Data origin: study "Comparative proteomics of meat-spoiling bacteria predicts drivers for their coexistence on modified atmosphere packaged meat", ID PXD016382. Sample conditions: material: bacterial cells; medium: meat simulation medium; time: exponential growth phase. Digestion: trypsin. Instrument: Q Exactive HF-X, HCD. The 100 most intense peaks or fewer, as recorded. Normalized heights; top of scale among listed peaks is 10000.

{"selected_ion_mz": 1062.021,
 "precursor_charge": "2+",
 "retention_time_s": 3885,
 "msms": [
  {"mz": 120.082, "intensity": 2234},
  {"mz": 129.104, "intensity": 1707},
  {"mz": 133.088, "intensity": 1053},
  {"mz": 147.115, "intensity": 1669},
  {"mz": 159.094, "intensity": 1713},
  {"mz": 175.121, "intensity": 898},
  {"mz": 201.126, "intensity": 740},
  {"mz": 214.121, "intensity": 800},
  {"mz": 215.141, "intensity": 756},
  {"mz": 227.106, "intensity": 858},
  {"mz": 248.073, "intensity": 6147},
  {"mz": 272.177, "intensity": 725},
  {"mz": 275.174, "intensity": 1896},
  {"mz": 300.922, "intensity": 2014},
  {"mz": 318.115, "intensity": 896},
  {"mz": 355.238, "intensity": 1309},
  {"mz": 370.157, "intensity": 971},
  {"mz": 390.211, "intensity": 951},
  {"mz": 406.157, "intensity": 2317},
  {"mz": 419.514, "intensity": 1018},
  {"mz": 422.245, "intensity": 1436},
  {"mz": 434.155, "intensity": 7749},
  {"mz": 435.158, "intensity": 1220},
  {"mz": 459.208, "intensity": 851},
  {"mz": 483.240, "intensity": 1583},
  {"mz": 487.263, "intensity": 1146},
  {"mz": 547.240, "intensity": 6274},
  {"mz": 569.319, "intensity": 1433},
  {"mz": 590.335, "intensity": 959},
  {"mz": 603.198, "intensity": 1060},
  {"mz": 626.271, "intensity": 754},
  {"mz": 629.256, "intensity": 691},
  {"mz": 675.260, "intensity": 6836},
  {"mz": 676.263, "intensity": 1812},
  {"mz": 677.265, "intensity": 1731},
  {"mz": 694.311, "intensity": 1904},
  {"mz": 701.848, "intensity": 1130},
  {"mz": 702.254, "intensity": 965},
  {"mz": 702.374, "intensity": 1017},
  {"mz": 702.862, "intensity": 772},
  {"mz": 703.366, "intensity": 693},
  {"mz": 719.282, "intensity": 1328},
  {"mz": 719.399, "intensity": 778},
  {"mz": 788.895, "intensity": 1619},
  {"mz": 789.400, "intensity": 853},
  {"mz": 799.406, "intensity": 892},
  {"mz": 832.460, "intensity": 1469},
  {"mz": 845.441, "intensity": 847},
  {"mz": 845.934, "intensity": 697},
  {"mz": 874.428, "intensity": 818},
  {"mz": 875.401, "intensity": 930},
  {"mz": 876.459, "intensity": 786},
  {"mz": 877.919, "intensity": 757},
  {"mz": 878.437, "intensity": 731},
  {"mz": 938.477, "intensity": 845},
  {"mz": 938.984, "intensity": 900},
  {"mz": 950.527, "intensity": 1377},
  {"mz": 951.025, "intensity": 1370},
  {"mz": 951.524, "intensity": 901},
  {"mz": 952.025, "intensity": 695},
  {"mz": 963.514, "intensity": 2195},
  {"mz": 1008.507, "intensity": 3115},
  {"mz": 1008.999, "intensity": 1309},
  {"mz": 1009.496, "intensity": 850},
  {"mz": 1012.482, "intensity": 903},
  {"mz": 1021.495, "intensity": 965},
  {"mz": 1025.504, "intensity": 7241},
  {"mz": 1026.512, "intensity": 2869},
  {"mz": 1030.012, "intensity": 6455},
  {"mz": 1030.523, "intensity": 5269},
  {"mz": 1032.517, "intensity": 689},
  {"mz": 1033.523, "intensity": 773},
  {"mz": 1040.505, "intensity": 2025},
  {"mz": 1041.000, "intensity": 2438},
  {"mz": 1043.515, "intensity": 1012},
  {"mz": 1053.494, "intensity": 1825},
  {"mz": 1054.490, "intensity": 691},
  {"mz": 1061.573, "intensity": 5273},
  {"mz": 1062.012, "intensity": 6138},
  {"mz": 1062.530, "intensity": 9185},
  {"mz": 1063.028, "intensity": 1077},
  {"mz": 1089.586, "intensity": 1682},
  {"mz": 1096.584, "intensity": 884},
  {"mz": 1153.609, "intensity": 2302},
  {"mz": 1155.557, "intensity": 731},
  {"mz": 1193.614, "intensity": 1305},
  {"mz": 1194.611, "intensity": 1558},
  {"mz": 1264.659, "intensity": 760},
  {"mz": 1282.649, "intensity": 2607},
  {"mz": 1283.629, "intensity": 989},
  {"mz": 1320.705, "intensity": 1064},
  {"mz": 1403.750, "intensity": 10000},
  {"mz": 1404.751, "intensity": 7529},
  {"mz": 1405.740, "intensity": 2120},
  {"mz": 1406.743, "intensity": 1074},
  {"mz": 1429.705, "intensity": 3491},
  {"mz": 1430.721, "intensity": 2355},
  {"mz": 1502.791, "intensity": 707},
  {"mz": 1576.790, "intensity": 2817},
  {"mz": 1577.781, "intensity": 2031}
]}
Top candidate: (+43.01)-GM(+15.99)WLFFEKPETEFFGAK
Confidence in the match: 0.90
Mods: carbamylation on the N-terminus and oxidation on M2
Bonds covered: 12 of 16
Protein match: Aldehyde-alcohol dehydrogenase (adhE, A0AAW9JXB7)
Position in protein: 564-580
Observed mass: 2122.027 Da
Labelled peaks: imm(F) 120.082 | y1-18 129.104 | y1 147.115 | imm(W) 159.094 | y2-17 201.126 | b2 248.073 | y3 275.174 | b3-64 370.157 | a3 406.157 | y4 422.245 | b3 434.155 | b3 M+1 435.158 | b4-64 483.240 | b4 547.240 | y5 569.319 | b5 694.311 | y13(2+) 788.895 | y13(2+) M+1 789.400 | y7 799.406 | y14(2+) 845.441 | y15(2+) 938.477 | y15(2+) M+1 938.984 | y9 1025.504 | y9 M+1 1026.512 | prec-64(2+) 1030.012 | prec-64(2+) M+1 1030.523 | prec-17(2+) 1053.494 | prec(2+) 1062.012 | y10 1153.609 | y11 1282.649 | y13 1576.790 | y13 M+1 1577.781